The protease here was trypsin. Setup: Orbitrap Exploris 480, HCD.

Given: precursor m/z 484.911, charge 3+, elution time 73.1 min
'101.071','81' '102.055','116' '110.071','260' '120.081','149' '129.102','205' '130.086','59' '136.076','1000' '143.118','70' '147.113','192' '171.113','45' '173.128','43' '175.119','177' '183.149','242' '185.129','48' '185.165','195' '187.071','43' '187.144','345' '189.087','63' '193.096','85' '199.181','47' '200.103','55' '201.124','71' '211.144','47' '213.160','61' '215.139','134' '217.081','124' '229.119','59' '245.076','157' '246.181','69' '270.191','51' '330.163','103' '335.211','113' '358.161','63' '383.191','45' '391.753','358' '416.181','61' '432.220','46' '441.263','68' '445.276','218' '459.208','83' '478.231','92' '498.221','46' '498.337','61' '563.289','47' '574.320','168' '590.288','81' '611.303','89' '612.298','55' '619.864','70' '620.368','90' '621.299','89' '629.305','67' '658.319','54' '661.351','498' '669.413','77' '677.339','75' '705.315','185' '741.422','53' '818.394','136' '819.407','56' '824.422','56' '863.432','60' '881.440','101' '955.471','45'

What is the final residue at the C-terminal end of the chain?
K = lysine.

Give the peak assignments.
mz,ion
147.113,y1 +K
246.181,y2 +V
445.276,y4 +AQ
574.320,y5 +E
661.351,y6 +S
824.422,y7 +Y
881.440,y8 +G
215.139,b2 +TL
330.163,b3 +D
459.208,b4 +E
129.102,y1-H2O
130.086,y1-NH3
863.432,y8-H2O
432.220,y8-H2O++
611.303,b6-H2O
187.144,a2
143.118,int. LG-CO
171.113,int. LG
189.087,int. SE-CO
200.103,int. AQ
201.124,int. LD-CO
217.081,int. SE
229.119,int. LD
245.076,int. DE
358.161,int. LDE
416.181,int. SEAQ
101.071,immonium Q
102.055,immonium E
136.076,immonium Y

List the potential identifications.
TLDELGYSEAQVK
Confidence: secure, 99%
Also possible: -